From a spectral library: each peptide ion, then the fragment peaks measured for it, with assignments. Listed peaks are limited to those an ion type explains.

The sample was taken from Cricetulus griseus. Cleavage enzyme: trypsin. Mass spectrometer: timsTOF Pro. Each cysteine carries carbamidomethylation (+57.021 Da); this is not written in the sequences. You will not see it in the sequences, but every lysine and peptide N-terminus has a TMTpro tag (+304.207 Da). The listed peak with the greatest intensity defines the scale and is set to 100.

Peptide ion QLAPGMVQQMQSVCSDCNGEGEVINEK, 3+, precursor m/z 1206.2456
104.055 8 imm. M
433.272 10 b1
451.318 16 y1
546.351 26 b2
562.356 8 y2-18
580.362 11 y2
617.395 100 b3
694.404 58 y3
767.874 7 y11-18(2+)
807.487 23 y4
906.557 11 y5
1035.591 15 y6
1200.245 9 p-18(3+)
1257.709 38 b9
1388.730 34 b10
1516.780 28 b11
1585.807 24 b12-18
1603.808 19 b12
1914.849 31 y14
Match probability: 0.99